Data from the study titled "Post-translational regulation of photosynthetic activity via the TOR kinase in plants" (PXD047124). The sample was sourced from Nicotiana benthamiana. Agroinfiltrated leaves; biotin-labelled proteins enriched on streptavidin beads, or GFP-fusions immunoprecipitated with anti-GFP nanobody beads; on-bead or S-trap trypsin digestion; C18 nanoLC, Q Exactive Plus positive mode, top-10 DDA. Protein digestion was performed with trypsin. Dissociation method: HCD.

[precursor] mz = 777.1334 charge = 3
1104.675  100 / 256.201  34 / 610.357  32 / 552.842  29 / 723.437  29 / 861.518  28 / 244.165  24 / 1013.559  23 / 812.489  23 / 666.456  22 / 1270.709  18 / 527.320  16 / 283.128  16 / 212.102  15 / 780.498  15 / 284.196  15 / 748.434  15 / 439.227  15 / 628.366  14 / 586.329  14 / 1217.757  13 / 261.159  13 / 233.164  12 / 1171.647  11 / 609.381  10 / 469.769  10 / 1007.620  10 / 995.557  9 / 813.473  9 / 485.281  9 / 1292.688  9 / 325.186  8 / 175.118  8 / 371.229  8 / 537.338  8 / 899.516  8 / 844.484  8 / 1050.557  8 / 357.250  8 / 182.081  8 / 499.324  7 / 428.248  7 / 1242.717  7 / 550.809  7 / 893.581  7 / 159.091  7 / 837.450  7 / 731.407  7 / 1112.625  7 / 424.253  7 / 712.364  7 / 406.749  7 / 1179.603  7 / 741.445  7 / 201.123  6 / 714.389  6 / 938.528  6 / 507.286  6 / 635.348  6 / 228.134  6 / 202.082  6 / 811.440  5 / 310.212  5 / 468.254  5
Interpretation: [Carbamidomethyl]-LLSGVTIASGGVLPNINPVLLPK (leaning, 70%)
Neutral mass: 2328.378 Da
Peaks accounted for:
1104.675,y10
256.201,a2
610.357,b6-H2O
552.842,y10(2+)
723.437,b7-H2O
244.165,y2
1013.559,b11
812.489,b8
666.456,y6
527.320,b5
212.102,internal PN
780.498,y7
284.196,b2
439.227,internal PNIN
628.366,b6
1217.757,y11
609.381,y11(2+)
1007.620,y9
995.557,b11-H2O
325.186,internal LPN
371.229,b3
899.516,b9
357.250,y3
499.324,a5
428.248,b4
893.581,y8
1112.625,b12
424.253,internal VLPN
741.445,b7
201.123,internal LS
938.528,b10-H2O
635.348,internal PNINPV
228.134,internal NI
202.082,internal SGG
310.212,internal VLP